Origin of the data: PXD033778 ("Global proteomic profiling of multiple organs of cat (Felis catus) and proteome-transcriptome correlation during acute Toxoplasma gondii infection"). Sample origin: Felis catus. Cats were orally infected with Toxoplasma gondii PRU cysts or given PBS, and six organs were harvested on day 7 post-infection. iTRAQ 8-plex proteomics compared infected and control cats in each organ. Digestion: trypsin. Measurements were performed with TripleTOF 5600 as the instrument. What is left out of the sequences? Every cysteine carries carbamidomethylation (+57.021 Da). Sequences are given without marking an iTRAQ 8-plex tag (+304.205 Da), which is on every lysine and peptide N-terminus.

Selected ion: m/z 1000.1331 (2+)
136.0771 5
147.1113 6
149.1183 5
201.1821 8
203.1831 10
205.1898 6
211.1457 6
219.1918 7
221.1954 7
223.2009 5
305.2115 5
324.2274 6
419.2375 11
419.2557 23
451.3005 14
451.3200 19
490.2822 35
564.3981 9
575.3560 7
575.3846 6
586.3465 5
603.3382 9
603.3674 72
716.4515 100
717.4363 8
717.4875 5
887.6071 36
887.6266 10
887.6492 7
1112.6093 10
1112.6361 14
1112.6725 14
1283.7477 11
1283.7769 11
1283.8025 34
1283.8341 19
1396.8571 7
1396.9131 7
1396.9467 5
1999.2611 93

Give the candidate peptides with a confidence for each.
NALLPEGIPLLLK
ID confidence: 0.99

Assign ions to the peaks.
b4 at 716.4515 | b3 at 603.3674 | b1 at 419.2557 | y1 at 451.3200 | y9 at 1283.8341 | b8 at 1112.6725 | y5 at 887.6266 | y2 at 564.3981 | y10 at 1396.9131 | a3 at 575.3846 | internal LP at 211.1457 | internal LLP at 324.2274 | intact tag at 305.2115 | b3-NH3 at 586.3465

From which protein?
Microsomal triglyceride transfer protein large subunit (MTTP, A0ABI7ZNJ9), residues 479 to 491.

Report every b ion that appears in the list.
b1, b3, b4 and b8.